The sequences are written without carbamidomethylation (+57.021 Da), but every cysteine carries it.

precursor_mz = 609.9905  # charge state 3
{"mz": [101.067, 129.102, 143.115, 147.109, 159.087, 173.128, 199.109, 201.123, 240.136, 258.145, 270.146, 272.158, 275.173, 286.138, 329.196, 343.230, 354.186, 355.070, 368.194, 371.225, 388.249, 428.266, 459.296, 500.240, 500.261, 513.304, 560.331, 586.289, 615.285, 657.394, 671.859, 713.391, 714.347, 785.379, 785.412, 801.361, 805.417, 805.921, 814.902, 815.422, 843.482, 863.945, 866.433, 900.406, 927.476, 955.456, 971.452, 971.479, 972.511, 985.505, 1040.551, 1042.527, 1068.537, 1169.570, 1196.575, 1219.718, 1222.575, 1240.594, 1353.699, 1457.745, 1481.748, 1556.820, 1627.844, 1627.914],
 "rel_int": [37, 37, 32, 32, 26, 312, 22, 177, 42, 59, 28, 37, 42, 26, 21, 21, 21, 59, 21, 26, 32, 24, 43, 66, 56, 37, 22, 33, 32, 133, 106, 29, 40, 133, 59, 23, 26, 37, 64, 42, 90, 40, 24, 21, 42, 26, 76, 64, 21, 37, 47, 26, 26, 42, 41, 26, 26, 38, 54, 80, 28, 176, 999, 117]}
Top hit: TVAVDLRDDWPTALQK (99%)
PTMs: none
Formula: C81H130N22O26
Theoretical neutral mass: 1826.9527 Da
Mass error: -1.6 ppm
Cleavages seen: 11 of 15
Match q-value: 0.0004
Annotation: 129.102: y1-H2O, 173.128: a2, 199.109: internal PT, 201.123: b2, 258.145: y2-NH3, 270.146: internal PTA, 272.158: b3, 275.173: y2, 286.138: internal AVD, 329.196: y6++, 371.225: b4, 388.249: y3, 459.296: y4, 560.331: y5, 586.289: b10++, 657.394: y6, 671.859: y11++, 805.417: y14-H2O++, 805.921: y14-NH3++, 843.482: y7, 863.945: y15++, 985.505: b9, 1457.745: y12, 1556.820: y13, 1627.844: y14

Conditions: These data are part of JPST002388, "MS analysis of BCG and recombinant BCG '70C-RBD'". Sample details: organism: Mycobacterium bovis BCG; medium: Sauton medium; extract: SDS-PAGE gel band, in-gel trypsin digest. Protease used: trypsin. Measurements were performed with TripleTOF 5600 as the instrument.